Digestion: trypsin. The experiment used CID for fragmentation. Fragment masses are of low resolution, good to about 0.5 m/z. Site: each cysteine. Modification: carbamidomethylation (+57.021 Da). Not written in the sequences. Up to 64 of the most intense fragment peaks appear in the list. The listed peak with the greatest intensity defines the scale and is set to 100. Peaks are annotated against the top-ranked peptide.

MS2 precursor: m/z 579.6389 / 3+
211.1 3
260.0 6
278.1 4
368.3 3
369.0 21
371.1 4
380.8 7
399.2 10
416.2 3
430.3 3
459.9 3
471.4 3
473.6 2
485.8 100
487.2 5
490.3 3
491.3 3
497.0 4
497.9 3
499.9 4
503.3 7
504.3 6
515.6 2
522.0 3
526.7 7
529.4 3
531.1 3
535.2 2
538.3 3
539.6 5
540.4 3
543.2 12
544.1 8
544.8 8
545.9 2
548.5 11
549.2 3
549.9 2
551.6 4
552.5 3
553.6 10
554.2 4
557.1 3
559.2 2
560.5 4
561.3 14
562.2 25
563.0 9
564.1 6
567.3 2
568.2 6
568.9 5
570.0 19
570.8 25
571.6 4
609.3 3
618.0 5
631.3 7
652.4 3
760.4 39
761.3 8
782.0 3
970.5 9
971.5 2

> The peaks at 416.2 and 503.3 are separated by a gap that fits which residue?
The match is serine (S): gap 87.1, residue mass 87.0.

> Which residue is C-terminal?
That is arginine (R).

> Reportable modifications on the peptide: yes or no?
No, nothing to report.

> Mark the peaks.
ion	m/z
y3-NH3 or b8^2	399.2
y3	416.2
y8^2	471.4
y9^2	499.9
y4	503.3
y10^2	543.2
b11-H2O^2	544.8
b11^2	553.6
b12^2	618.0
y5	631.3
b6	652.4
b15^2	782.0

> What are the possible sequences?
VSQHSISGPNVQSLQR 0.99

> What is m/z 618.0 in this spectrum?
m/z 618.0 is assigned as b12^2, that is, the first 12 residues (VSQHSISGPNVQ), charge 2+.

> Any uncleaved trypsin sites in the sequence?
No missed sites.

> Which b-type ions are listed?
b6, b11, b12 and b15.

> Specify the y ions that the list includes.
y3, y4, y5, y8, y9 and y10.